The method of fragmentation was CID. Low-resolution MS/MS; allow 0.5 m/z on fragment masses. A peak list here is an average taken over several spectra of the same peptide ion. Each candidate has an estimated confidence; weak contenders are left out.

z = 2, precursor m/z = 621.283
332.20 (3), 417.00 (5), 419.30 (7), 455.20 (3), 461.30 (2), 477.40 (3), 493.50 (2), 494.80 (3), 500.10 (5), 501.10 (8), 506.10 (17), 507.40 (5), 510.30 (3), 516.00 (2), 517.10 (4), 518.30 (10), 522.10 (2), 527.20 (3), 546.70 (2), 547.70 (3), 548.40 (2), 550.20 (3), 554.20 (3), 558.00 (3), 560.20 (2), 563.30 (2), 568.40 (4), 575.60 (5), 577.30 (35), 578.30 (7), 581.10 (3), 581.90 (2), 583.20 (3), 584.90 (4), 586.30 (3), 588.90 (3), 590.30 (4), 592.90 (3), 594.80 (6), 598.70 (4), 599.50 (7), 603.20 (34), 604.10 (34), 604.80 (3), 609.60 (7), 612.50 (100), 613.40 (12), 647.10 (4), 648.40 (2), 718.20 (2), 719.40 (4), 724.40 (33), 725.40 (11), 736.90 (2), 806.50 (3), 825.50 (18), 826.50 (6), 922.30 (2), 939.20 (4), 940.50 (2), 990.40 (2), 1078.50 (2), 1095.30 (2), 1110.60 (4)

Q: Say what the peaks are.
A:
y3 332.20
y4 419.30
b5 518.30
y6 577.30
y6 iso1 578.30
p-H2O²⁺ 612.50
b7-NH3 719.40
y7 724.40
y7 iso1 725.40
y8 825.50
y8 iso1 826.50
b11-NH3 1078.50
y11 1110.60

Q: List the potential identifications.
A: MGNNTFASSNAK - 99%